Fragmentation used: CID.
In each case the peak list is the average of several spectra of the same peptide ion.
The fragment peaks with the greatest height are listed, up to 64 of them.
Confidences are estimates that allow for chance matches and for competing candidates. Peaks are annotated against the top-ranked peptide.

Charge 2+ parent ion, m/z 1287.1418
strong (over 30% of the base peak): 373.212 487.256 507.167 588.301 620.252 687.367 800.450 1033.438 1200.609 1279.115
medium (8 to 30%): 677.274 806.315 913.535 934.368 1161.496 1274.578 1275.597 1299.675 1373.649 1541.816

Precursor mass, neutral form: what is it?
2572.269 Da. Working: subtract the proton mass 1.00728 from the m/z, then multiply by 2.

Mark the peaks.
[(373.212, "y3 +PTR"), (487.256, "y4 +N"), (588.301, "y5 +T"), (687.367, "y6 +V"), (800.450, "y7 +L"), (913.535, "y8 +L"), (1200.609, "y11 +GDD"), (1299.675, "y12 +V"), (507.167, "b4"), (620.252, "b5 +I"), (677.274, "b6 +G"), (806.315, "b7 +E"), (934.368, "b8 +Q"), (1033.438, "b9 +V"), (1161.496, "b10 +Q"), (1274.578, "b11 +I"), (1373.649, "b12 +V"), (1275.597, "b11 isotope")]

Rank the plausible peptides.
M[Oxidation]TEEIGEQVQIVGDDLLVTNPTR
ID confidence: 0.99

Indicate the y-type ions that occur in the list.
y3, y4, y5, y6, y7, y8, y11 and y12.

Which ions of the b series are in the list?
b4, b5, b6, b7, b8, b9, b10, b11 and b12.

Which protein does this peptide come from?
Enolase 2 (ENO2, P42895), residues 316 to 338.